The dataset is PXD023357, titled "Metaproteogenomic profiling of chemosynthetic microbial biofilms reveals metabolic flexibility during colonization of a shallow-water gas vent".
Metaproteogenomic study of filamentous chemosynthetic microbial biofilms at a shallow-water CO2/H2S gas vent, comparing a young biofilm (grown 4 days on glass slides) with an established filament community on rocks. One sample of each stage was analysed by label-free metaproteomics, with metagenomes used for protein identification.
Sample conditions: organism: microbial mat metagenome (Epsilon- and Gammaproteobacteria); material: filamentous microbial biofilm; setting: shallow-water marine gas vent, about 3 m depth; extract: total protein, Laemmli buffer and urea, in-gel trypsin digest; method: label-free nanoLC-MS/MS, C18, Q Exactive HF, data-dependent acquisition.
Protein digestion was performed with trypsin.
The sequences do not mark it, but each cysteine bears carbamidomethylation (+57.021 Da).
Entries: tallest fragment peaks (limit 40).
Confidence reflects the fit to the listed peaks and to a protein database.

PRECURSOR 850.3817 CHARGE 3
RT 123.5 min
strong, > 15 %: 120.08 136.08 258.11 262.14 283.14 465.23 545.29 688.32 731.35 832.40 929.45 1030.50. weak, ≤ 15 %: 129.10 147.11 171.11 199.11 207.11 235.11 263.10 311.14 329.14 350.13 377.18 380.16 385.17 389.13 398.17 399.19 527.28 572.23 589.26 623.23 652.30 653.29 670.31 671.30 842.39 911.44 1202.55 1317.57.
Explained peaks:
147.11: y_1 +K
262.14: y_2 +D
545.29: y_5 +PSV
731.35: y_7 +GE
832.40: y_8 +T
929.45: y_9 +P
465.23: y_9^2
1030.50: y_10 +T
1202.55: y_12 +GD
1317.57: y_13 +D
589.26: b_6
688.32: b_7 +V
129.10: y_1-18
527.28: y_5-18
911.44: y_9-18
258.11: b_3-18
329.14: b_4-18
572.23: b_6-17
670.31: b_7-18
671.30: b_7-17
171.11: internal-TP-28
199.11: internal-TP
207.11: internal-FS-28
235.11: internal-FS
263.10: internal-FD
283.14: internal-YF-28
311.14: internal-YF
350.13: internal-SFD
377.18: internal-NVY
380.16: internal-YFS-18
385.17: internal-PTGE
389.13: internal-DGDT
398.17: internal-YFS
399.19: internal-PSVD
120.08: F immonium
136.08: Y immonium
Plausible peptides:
- SSTAQNVYFSFDGDTPTGEPSVDK	good, 90%
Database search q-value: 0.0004 | Residues the ladder does not order: S1-N6, Y8-F11, G13-D14, G18-E19, P20-V22